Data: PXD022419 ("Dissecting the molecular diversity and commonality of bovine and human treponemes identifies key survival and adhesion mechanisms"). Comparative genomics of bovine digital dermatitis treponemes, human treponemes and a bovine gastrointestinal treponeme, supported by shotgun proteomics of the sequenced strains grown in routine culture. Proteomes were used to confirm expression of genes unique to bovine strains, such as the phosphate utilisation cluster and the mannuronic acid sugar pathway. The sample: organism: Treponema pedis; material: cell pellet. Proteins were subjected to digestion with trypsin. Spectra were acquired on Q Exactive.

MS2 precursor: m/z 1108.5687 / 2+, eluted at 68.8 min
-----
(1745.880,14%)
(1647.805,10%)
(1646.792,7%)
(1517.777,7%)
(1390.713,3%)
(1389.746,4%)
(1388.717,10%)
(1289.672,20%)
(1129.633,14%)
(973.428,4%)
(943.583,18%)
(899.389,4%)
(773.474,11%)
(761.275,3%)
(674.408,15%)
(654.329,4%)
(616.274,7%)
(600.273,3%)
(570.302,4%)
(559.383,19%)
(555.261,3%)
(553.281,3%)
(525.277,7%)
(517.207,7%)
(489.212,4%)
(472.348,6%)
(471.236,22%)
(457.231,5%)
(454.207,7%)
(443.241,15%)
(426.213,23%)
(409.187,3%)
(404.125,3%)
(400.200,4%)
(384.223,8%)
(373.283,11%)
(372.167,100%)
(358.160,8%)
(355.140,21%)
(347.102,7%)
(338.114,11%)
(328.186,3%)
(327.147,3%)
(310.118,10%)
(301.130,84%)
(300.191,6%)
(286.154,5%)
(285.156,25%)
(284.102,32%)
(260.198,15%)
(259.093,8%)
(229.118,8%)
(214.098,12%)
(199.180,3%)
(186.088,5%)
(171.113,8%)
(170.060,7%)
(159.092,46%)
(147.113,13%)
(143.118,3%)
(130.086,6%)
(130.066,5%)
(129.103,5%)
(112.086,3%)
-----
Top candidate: WNAVVEEVC(cam)GEGLVDSVILK - 99%
PTMs: carbamidomethylation on C9
Elemental formula: C98H158N24O32S
Monoisotopic mass: 2215.1195 Da
Precursor mass error: +1.5 ppm
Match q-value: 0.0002
Observed mass: 2215.123 Da
Residues the ladder does not order: W1-N2, E7-V8, G10-E11, G12-L13
Labelled peaks: 372.167 -> b3; 301.130 -> b2; 159.092 -> immonium W; 284.102 -> b2-NH3; 285.156 -> internal NAV; 471.236 -> b4; 355.140 -> b3-NH3; 1289.672 -> y12; 559.383 -> y5; 943.583 -> y9; 260.198 -> y2; 674.408 -> y6; 443.241 -> a4; 1129.633 -> y11; 1745.880 -> y16; 147.113 -> y1; 773.474 -> y7; 373.283 -> y3; 384.223 -> internal NAVV; 358.160 -> internal VEE; 171.113 -> internal AV; 229.118 -> internal VE; 259.093 -> internal EE; 1517.777 -> y14; 347.102 -> internal C(cam)GE; 454.207 -> b4-NH3; 300.191 -> internal SVI; 472.348 -> y4; 130.086 -> y1-NH3; 186.088 -> internal NA; 457.231 -> internal VVEE; 129.103 -> y1-H2O; 570.302 -> b5; 553.281 -> b5-NH3; 328.186 -> internal VVE; 404.125 -> internal C(cam)GEG; 143.118 -> internal AV-CO